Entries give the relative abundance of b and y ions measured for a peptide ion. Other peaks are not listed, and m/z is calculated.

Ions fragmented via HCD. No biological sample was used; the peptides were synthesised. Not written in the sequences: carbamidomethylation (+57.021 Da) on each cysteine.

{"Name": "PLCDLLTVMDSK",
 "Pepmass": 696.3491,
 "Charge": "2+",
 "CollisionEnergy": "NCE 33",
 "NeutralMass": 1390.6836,
 "ms2": [[147.11,29,"y1"],[211.14,67,"b2"],[234.14,73,"y2"],[349.17,29,"y3"],[371.17,27,"b3"],[480.21,58,"y4"],[486.20,57,"b4"],[579.28,36,"y5"],[599.29,22,"b5"],[680.33,64,"y6"],[712.37,11,"b6"],[793.41,58,"y7"],[813.42,6,"b7"],[906.50,36,"y8"],[1021.52,41,"y9"],[1158.55,4,"b10"],[1181.55,100,"y10"],[1294.64,43,"y11"]]}

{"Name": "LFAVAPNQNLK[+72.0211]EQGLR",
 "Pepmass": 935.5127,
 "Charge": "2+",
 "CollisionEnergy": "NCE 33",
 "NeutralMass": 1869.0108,
 "ms2": [[175.12,9,"y1"],[261.16,28,"b2"],[288.20,3,"y2"],[332.20,41,"b3"],[345.22,5,"y3"],[473.28,10,"y4"],[502.30,2,"b5"],[602.33,7,"y5"],[684.87,13,"y11++"],[720.38,4,"y12++"],[802.44,10,"y6"],[915.53,6,"y7"],[1029.57,12,"y8"],[1157.63,7,"y9"],[1271.67,7,"y10"],[1368.72,100,"y11"],[1439.76,32,"y12"],[1538.83,5,"y13"]]}

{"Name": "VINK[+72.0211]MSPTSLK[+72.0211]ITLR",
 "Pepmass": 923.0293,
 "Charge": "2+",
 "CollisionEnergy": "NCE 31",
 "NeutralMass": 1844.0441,
 "ms2": [[175.12,33,"y1"],[213.16,30,"b2"],[288.20,16,"y2"],[327.20,24,"b3"],[389.25,12,"y3"],[502.33,11,"y4"],[527.32,39,"b4"],[572.31,3,"b10++"],[594.35,4,"y10++"],[658.36,5,"b5"],[702.45,10,"y5"],[745.39,8,"b6"],[815.53,4,"y6"],[902.57,5,"y7"],[1003.61,7,"y8"],[1100.67,100,"y9"],[1143.61,1,"b10"],[1187.70,87,"y10"],[1318.74,42,"y11"],[1518.86,13,"y12"],[1632.90,7,"y13"]]}

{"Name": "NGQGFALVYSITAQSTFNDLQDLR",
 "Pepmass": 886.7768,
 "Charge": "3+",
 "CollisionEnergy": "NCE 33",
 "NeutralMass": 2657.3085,
 "ms2": [[172.07,15,"b2"],[175.12,50,"y1"],[288.20,100,"y2"],[300.13,27,"b3"],[357.15,9,"b4"],[403.23,21,"y3"],[531.29,51,"y4"],[575.26,8,"b6"],[644.37,45,"y5"],[688.34,13,"b7"],[759.40,33,"y6"],[787.41,18,"b8"],[873.44,51,"y7"],[950.47,4,"b9"],[1020.51,68,"y8"],[1037.51,42,"b10"],[1121.56,47,"y9"],[1208.59,62,"y10"],[1336.65,24,"y11"],[1407.69,18,"y12"],[1508.73,14,"y13"]]}

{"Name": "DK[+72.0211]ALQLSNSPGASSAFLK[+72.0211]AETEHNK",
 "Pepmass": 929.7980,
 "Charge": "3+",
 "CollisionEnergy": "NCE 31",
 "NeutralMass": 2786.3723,
 "ms2": [[147.11,25,"y1"],[261.16,2,"y2"],[264.13,4,"y4++"],[316.15,75,"b2"],[371.21,5,"b6++"],[387.19,100,"b3"],[398.21,25,"y3"],[471.75,2,"b8++"],[500.27,16,"b4"],[514.75,2,"y8++"],[515.26,9,"b9++"],[563.79,4,"b10++"],[592.30,5,"b11++"],[628.30,18,"y5"],[741.41,12,"b6"],[757.35,7,"y6"],[828.38,20,"y7"],[828.45,8,"b7"],[879.94,28,"y16++"],[880.45,17,"b17++"],[923.45,10,"y17++"],[980.47,4,"y18++"],[1023.99,4,"y19++"],[1028.50,12,"y8"],[1029.52,26,"b9"],[1080.53,4,"y20++"],[1080.54,4,"b20++"],[1141.58,12,"y9"],[1144.56,6,"y21++"],[1183.60,1,"b11"],[1201.10,5,"y22++"],[1236.62,9,"y23++"],[1288.65,11,"y10"],[1341.66,4,"b13"],[1359.69,5,"y11"],[1446.72,2,"y12"],[1533.75,16,"y13"],[1661.81,6,"y15"],[1758.87,1,"y16"],[1759.89,8,"b17"],[1959.94,3,"y18"]]}